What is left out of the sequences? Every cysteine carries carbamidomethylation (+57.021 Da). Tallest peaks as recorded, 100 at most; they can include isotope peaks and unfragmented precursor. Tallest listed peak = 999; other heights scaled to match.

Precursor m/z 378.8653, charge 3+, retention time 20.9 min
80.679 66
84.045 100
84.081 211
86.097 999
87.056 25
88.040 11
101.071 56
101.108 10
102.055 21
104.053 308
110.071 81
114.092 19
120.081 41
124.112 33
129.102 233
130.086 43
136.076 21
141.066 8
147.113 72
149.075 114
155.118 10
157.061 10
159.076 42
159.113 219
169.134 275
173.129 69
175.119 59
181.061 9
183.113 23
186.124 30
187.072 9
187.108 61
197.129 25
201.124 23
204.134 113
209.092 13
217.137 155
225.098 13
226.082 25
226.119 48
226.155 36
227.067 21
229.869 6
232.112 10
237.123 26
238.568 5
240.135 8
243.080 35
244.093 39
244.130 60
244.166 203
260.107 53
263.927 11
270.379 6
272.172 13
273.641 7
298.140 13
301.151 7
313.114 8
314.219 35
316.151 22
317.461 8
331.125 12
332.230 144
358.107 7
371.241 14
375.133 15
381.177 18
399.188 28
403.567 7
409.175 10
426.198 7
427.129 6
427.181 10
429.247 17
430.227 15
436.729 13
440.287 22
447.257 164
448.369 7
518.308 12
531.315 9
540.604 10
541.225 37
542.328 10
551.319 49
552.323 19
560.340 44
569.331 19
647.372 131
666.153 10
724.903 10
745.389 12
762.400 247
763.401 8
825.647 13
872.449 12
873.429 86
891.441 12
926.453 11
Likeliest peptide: IMQDSIDKGK
Estimated probability: 0.99
PTMs: none
Formula: C47H83N13O17S
Calculated mass: 1133.5751 Da
Precursor mass error: -0.9 ppm
Share of listed intensity explained: 66%
Bonds covered: 7 of 9
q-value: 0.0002
Identified fragments: {"86.097": "imm(L/I)", "104.053": "imm(M)", "762.400": "y7", "129.102": "y1-H2O", "84.081": "imm(K-NH3)", "447.257": "y4", "217.137": "a2", "332.230": "y3", "647.372": "y6", "204.134": "y2", "84.045": "imm(Q-NH3)", "873.429": "y8-NH3", "147.113": "y1", "173.129": "internal-SI-CO", "187.108": "y2-NH3", "244.130": "internal-DK", "101.071": "imm(Q)", "260.107": "internal-MQ", "560.340": "y5", "130.086": "y1-NH3", "244.093": "internal-QD", "314.219": "y3-H2O", "186.124": "y2-H2O", "201.124": "internal-SI", "183.113": "internal-SI-H2O", "316.151": "internal-DSI", "429.247": "y4-H2O", "375.133": "internal-MQD", "430.227": "y4-NH3", "298.140": "internal-DSI-H2O", "436.729": "y8-H2O++", "331.125": "internal-QDS", "872.449": "y8-H2O", "88.040": "imm(D)", "542.328": "y5-H2O", "232.112": "internal-MQ-CO", "101.108": "imm(K)", "763.401": "y7 13C", "313.114": "internal-QDS-H2O", "301.151": "internal-DKG"}

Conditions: The sample under study is from Schistosoma mansoni. Proteins were subjected to digestion with trypsin.